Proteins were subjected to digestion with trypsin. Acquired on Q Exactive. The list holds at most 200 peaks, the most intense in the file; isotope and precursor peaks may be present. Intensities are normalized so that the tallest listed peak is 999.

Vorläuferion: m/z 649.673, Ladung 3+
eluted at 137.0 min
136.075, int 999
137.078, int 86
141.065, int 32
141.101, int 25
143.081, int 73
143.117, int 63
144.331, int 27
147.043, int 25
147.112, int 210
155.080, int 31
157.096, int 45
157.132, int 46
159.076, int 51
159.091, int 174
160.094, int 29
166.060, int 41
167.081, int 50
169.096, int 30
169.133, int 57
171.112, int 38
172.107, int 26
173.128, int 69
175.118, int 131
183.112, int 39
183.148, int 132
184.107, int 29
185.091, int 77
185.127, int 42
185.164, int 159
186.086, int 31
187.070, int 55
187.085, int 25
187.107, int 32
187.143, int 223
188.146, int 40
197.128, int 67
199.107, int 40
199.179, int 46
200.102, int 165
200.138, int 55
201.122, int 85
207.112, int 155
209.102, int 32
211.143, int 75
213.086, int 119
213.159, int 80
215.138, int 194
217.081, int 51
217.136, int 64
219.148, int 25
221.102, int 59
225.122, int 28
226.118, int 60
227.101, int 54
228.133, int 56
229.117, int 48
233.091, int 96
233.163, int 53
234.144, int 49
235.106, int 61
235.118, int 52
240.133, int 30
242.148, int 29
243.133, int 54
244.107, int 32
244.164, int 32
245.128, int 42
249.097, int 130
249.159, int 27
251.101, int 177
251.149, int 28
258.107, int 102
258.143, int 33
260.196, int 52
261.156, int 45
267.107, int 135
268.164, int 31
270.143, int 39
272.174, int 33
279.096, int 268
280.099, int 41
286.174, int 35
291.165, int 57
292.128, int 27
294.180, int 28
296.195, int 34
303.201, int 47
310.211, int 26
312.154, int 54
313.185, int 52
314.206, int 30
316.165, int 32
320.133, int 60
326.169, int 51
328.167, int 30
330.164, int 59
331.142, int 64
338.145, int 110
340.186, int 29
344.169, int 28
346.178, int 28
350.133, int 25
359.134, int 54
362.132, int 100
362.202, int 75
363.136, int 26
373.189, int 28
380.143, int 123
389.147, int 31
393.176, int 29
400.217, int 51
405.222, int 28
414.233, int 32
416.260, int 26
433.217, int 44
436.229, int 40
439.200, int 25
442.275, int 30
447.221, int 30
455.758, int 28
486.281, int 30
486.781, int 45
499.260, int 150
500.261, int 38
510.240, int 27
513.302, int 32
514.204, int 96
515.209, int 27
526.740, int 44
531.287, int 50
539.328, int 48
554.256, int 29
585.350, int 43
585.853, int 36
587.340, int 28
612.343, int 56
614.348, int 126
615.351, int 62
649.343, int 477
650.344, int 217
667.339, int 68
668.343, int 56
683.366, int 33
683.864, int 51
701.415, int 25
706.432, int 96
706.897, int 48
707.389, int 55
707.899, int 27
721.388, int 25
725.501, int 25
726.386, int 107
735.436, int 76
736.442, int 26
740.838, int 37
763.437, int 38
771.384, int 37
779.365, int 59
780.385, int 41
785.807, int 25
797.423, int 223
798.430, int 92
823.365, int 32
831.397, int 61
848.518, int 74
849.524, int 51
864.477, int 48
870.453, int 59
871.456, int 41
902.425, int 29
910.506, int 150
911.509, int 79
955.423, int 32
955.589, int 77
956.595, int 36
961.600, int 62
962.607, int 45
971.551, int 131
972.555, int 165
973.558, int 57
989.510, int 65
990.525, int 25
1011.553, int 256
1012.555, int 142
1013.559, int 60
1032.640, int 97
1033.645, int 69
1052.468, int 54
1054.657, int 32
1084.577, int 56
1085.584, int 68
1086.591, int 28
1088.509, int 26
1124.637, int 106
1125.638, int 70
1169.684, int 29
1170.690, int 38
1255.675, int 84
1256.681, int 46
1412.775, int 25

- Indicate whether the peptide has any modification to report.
  No, none to report.

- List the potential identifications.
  {"YDTLAQMLTLANIHAGSK": "high, 99%"}

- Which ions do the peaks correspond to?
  [(147.112, "y1"), (234.144, "y2"), (291.165, "y3"), (362.202, "y4"), (499.260, "y5"), (612.343, "y6"), (726.386, "y7"), (797.423, "y8"), (910.506, "y9"), (455.758, "y9^2"), (1011.553, "y10"), (1124.637, "y11"), (1255.675, "y12"), (279.096, "b2"), (380.143, "b3"), (823.365, "b7"), (683.366, "y13-H2O^2"), (683.864, "y13-NH3^2"), (362.132, "b3-H2O"), (251.101, "a2"), (268.164, "TLA-H2O internal"), (286.174, "TLA internal"), (312.154, "DTL-H2O internal"), (313.185, "LAQ internal"), (328.167, "MLT-H2O internal"), (330.164, "DTL internal"), (331.142, "AQM internal"), (346.178, "MLT internal"), (373.189, "QML internal"), (400.217, "TLAN internal"), (414.233, "TLAQ internal"), (436.229, "ANIH internal"), (136.075, "immonium Y"), (137.078, "immonium Y 13C"), (280.099, "b2 13C"), (363.136, "b3-H2O 13C"), (500.261, "y5 13C"), (798.430, "y8 13C"), (911.509, "y9 13C"), (1012.555, "y10 13C"), (1013.559, "y10 13C2"), (1125.638, "y11 13C"), (1256.681, "y12 13C")]